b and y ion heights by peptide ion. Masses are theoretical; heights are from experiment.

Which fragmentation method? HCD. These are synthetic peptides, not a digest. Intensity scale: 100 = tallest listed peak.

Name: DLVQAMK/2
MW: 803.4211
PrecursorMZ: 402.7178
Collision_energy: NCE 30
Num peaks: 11
147.113 21 y(1)
229.118 42 b(2)
278.153 24 y(2)
288.662 1 y(5)^2
328.187 3 b(3)
345.204 1 y(6)^2
349.190 39 y(3)
477.249 33 y(4)
527.282 1 b(5)
576.317 100 y(5)
689.401 2 y(6)

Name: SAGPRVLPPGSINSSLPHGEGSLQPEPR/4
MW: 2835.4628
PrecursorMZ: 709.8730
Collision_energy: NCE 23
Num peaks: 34
159.076 4 b(2)
175.119 2 y(1)
249.637 5 y(4)^2
272.172 7 y(2)
341.206 3 b(7)^2
370.208 1 y(6)^2
389.732 13 b(8)^2
466.769 2 b(10)^2
498.267 27 y(4)
510.285 7 b(11)^2
566.827 2 b(12)^2
568.948 3 y(16)^3
603.797 4 y(11)^2
606.643 6 y(17)^3
626.326 5 y(5)
652.323 20 y(12)^2
667.365 2 b(14)^2
681.404 17 b(7)
687.012 41 y(20)^3
708.865 6 y(13)^2
719.363 17 y(21)^3
752.381 20 y(14)^2
780.408 2 b(24)^3
795.897 36 y(15)^2
842.114 8 y(24)^3
852.919 100 y(16)^2
893.472 3 y(26)^3
909.461 10 y(17)^2
952.977 4 y(18)^2
981.487 9 y(19)^2
1019.563 4 b(11)
1030.014 21 y(20)^2
1069.527 2 y(10)
1303.639 4 y(12)

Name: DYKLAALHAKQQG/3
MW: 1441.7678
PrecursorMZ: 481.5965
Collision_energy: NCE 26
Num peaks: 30
204.098 9 y(2)
204.100 9 b(3)^2
279.098 11 b(2)
296.160 1 b(5)^2
331.679 2 b(6)^2
332.156 5 y(3)
334.677 53 y(6)^2
388.221 1 b(7)^2
391.219 6 y(7)^2
407.193 4 b(3)
426.738 10 y(8)^2
456.751 25 b(8)^2
460.251 14 y(4)
462.257 32 y(9)^2
492.269 8 b(9)^2
518.799 100 y(10)^2
520.277 10 b(4)
531.289 45 y(5)
556.317 5 b(10)^2
582.846 97 y(11)^2
591.314 6 b(5)
620.346 17 b(11)^2
662.351 13 b(6)
664.378 4 y(12)^2
668.347 16 y(6)
775.435 15 b(7)
781.432 2 y(7)
852.469 1 y(8)
912.494 1 b(8)
923.506 2 y(9)

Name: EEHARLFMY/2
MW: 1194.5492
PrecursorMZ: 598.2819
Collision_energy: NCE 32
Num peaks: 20
182.081 64 y(1)
259.092 5 b(2)
312.148 16 b(5)^2
313.122 37 y(2)
368.690 31 b(6)^2
396.151 20 b(3)
442.225 44 b(7)^2
467.188 4 b(4)
469.239 100 y(7)^2
507.745 20 b(8)^2
533.761 5 y(8)^2
573.274 1 y(4)
623.290 21 b(5)
729.375 29 y(5)
736.374 30 b(6)
800.412 87 y(6)
883.442 45 b(7)
937.471 43 y(7)
1014.483 17 b(8)
1066.514 3 y(8)

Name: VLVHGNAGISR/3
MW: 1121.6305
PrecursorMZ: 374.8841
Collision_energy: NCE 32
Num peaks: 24
175.119 13 y(1)
188.121 1 y(3)^2
213.160 7 b(2)
216.632 1 y(4)^2
225.147 1 b(4)^2
262.151 23 y(2)
309.172 1 y(6)^2
310.679 1 b(6)^2
312.228 1 b(3)
375.235 14 y(3)
406.212 100 y(8)^2
432.257 25 y(4)
449.287 1 b(4)
455.746 7 y(9)^2
503.294 12 y(5)
506.309 1 b(5)
512.288 2 y(10)^2
617.337 15 y(6)
620.352 3 b(6)
674.358 81 y(7)
691.389 1 b(7)
748.410 1 b(8)
811.417 14 y(8)
910.485 1 y(9)

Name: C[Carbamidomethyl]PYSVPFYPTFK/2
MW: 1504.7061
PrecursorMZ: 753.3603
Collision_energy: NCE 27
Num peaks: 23
147.113 4 y(1)
258.091 8 b(2)
294.181 5 y(2)
395.229 1 y(3)
421.154 30 b(3)
450.237 5 y(7)^2
492.282 31 y(4)
499.771 1 y(8)^2
508.186 12 b(4)
607.254 11 b(5)
624.819 1 y(10)^2
655.345 6 y(5)
673.345 8 y(11)^2
802.413 3 y(6)
851.376 1 b(7)
899.466 100 y(7)
998.535 15 y(8)
1014.439 3 b(8)
1085.567 20 y(9)
1212.539 1 b(10)
1248.630 12 y(10)
1345.683 1 y(11)
1359.608 1 b(11)

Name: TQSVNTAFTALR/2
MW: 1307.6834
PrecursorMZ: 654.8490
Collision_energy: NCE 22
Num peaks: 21
175.119 6 y(1)
230.114 94 b(2)
288.203 4 y(2)
317.146 19 b(3)
359.240 7 y(3)
416.214 9 b(4)
460.288 11 y(4)
530.257 4 b(5)
540.296 1 y(10)^2
604.325 4 y(11)^2
607.356 18 y(5)
631.305 4 b(6)
678.393 20 y(6)
702.342 2 b(7)
779.441 17 y(7)
849.410 2 b(8)
893.484 49 y(8)
950.458 1 b(9)
992.552 18 y(9)
1079.584 100 y(10)
1134.579 1 b(11)

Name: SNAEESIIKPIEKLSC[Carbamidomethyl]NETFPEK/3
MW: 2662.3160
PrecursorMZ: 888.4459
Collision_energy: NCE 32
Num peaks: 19
147.113 18 y(1)
202.082 68 b(2)
273.119 41 b(3)
276.155 11 y(2)
373.208 100 y(3)
402.162 13 b(4)
520.277 11 y(4)
846.419 36 y(14)^2
864.410 15 y(7)
910.467 36 y(15)^2
967.009 12 y(16)^2
1067.067 26 y(18)^2
1111.472 25 y(9)
1131.588 10 y(19)^2
1196.109 12 y(20)^2
1224.557 23 y(10)
1231.628 18 y(21)^2
1481.694 17 y(12)
1691.831 12 y(14)